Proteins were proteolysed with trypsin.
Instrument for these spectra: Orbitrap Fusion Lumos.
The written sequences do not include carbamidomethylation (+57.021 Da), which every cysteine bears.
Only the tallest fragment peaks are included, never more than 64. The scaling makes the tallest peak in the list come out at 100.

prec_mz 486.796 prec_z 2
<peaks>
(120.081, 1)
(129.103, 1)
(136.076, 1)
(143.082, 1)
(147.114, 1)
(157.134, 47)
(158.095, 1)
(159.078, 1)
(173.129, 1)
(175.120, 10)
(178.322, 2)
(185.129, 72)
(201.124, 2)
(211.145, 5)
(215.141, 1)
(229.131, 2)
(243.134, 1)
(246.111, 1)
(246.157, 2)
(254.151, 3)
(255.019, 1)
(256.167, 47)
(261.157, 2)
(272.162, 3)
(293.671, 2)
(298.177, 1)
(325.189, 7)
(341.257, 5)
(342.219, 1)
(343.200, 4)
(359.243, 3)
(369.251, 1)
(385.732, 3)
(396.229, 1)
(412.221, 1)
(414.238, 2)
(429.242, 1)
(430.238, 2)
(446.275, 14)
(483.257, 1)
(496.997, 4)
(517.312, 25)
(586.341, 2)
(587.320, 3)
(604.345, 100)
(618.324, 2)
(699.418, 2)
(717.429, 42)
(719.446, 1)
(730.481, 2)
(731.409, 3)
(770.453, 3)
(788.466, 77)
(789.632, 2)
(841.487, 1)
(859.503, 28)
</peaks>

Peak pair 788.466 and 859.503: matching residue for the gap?
The peaks are 71.037 apart, matching alanine (A) with residue mass 71.037.

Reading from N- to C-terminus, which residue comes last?
Arginine (R)

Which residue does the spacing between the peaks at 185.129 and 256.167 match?
Gap: 71.038 | Match: alanine (A) | Residue mass: 71.037

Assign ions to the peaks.
175.120  y1
246.157  y2
359.243  y3
446.275  y4
517.312  y5
604.345  y6
717.429  y7
788.466  y8
859.503  y9
185.129  b2
256.167  b3
369.251  b4
158.095  y1-17
229.131  y2-17
342.219  y3-17
587.320  y6-17
293.671  y6-18^2
699.418  y7-18
770.453  y8-18
385.732  y8-18^2
841.487  y9-18
157.134  a2
341.257  a4
143.082  internal-AA
159.078  internal-SA
173.129  internal-LS-28
201.124  internal-LS
246.111  internal-SAS
254.151  internal-ALS-18
272.162  internal-ALS
343.200  internal-AALS

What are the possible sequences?
- LAALSASLAR | almost certain, 99%

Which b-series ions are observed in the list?
b2, b3 and b4.

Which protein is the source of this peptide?
Pescadillo homolog (PES1, O00541), residues 276 to 285.